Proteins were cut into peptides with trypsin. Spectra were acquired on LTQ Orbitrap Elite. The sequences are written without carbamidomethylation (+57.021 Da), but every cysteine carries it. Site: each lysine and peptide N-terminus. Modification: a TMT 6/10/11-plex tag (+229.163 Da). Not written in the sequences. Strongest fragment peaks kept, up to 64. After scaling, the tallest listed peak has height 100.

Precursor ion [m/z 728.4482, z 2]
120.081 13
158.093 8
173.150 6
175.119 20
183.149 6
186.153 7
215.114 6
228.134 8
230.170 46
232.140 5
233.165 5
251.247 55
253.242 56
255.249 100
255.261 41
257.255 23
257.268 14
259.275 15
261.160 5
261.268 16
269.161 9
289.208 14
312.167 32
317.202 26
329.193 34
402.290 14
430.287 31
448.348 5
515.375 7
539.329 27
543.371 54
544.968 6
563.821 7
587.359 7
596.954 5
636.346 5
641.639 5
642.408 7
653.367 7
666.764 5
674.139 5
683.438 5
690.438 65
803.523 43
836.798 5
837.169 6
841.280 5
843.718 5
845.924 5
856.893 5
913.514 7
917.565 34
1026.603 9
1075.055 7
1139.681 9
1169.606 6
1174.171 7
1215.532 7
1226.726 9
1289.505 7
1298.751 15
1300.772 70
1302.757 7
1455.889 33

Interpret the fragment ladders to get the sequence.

For the precursor at m/z 728.4482 in charge state 2+, the neutral mass is 1454.882 Da.

y series (read from the C-terminus; start 19.018, water plus a proton):
y1 175.119: +156.101 = R
y2 232.140: +57.021 = G
y3 329.193: +97.053 = P
y5 539.329: +210.136 = possibly L/I + P
y6 653.367: +114.038 = N
y? 1026.603: +373.236 = an unassigned stretch
From the end of the y ladder to the whole peptide (MH+): 429.29 = possibly L/I + S, or T + V, after taking off the terminal +229.16

b series, N-terminal residue first, counted from a proton (1.007):
b1 317.202: +316.195 = S with the terminal +229.16
b2 430.287: +113.085 = L/I
b3 543.371: +113.084 = L/I
b4 690.438: +147.067 = F
b5 803.523: +113.085 = L/I
b6 917.565: +114.042 = N

These singly charged ions give only part of the sequence: SLLFLN<gap 210.136>PGR. Each L may be isoleucine.

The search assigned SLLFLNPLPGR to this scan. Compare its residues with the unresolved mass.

PL accounts for the 210.136 gap (calc. 210.137).
Total: 1454.881 Da calculated, 1454.882 Da from the precursor.

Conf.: almost certain
Identified fragments: 120.081 is imm. F; 158.093 is y1-NH3; 175.119 is y1; 215.114 is y2-NH3; 228.134 is int LN; 230.170 is cleaved tag; 232.140 is y2; 233.165 is int LF-CO; 261.160 is int LF; 289.208 is a1; 312.167 is y3-NH3; 317.202 is b1; 329.193 is y3; 402.290 is a2; 430.287 is b2; 515.375 is a3; 539.329 is y5; 543.371 is b3; 636.346 is y6-NH3; 653.367 is y6; 690.438 is b4; 803.523 is b5; 917.565 is b6; 1026.603 is y9; 1455.889 is precursor